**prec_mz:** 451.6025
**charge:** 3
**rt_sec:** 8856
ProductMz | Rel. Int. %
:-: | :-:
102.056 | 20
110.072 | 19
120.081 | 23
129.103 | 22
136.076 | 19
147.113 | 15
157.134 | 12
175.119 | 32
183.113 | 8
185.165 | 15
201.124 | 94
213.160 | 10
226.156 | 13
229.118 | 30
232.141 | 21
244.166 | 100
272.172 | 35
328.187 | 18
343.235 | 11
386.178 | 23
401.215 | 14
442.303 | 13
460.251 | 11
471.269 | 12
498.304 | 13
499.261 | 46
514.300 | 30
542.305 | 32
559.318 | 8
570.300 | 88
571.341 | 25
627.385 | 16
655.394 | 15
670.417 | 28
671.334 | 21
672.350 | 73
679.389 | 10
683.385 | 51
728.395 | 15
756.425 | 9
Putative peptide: RGDGLALVEVVPK
How sure: more likely than not, 65%
Competing matches: RGDGLAIVEVVPK (less likely, 35%)
The I/L forms fit the peaks equally well.
Observed mass: 1351.786 Da
Assignments under the best match: 244.166 = y2 | 570.300 = b6 | 683.385 = b7 | 499.261 = b5 | 542.305 = a6 | 670.417 = y6 | 571.341 = y5 | 386.178 = b4 | 129.103 = y1-H2O | 102.056 = E immonium | 328.187 = int. VEV | 655.394 = a7 | 147.113 = y1 | 226.156 = y2-H2O | 442.303 = y4 | 471.269 = a5 | 343.235 = y3
Looks chimeric with: KGAAGITELLEPR/3 at m/z 452.26, with 175.119 = y1 | 272.172 = y2 | 401.215 = y3 | 498.304 = b6 | 514.300 = y4 | 627.385 = y5 | 728.395 = b8 | 756.425 = y6

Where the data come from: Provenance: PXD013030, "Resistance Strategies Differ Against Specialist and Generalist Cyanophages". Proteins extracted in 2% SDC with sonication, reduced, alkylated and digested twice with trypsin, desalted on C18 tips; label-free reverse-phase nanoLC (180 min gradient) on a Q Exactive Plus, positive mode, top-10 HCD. Sample details: organism: Synechococcus; treatment: cyanophage infection. Protease used: trypsin. Frag. method: HCD.